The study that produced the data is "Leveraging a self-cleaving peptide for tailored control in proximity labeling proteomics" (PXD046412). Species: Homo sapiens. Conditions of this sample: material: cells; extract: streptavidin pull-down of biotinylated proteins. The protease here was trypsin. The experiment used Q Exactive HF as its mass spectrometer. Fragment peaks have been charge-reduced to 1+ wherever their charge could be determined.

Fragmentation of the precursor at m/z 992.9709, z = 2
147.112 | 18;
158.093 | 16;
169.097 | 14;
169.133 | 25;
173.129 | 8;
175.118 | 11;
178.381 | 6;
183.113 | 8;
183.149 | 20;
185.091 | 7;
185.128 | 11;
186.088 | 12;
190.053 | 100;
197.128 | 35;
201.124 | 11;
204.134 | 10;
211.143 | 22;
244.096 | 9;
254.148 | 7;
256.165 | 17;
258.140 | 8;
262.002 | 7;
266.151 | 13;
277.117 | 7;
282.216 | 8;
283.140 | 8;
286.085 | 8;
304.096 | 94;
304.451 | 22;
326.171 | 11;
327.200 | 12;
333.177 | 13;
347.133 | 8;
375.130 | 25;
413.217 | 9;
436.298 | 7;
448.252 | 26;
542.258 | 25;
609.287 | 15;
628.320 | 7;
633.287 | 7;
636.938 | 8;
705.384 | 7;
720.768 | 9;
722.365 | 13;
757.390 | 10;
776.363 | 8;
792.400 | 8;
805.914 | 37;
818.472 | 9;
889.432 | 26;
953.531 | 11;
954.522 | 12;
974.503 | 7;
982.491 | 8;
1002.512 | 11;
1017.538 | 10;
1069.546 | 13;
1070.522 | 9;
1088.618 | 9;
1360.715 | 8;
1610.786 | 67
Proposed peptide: [Acetyl]-M[Oxidation]NAPPAFESFLLFEGEK - high
Modified residues: acetylation on the N-terminus and oxidation on M1
Formula: C92H133N19O28S
Theoretical neutral mass: 1983.9288 Da
Error: -0.8 ppm
Intensity explained: 55%
Measured neutral mass: 1983.927 Da
Order not shown by the fragments: P5-E8, S9-L11, F13-E14, G15-E16
Assignments: 147.11: y1, 158.09: NA-CO internal, 169.10: AP internal, 186.09: NA internal, 190.05: b1, 258.14: y2-H2O, 266.15: APP internal, 277.12: FE internal, 283.14: NAP internal, 286.09: b2-H2O, 304.10: b2, 333.18: y3, 347.13: a3, 375.13: b3, 413.22: PPAF internal, 542.26: PPAFE internal, 609.29: y5, 722.37: y6, 757.39: y13²⁺, 805.91: y14²⁺, 889.43: y16-H2O²⁺, 1069.55: y9, 1610.79: y14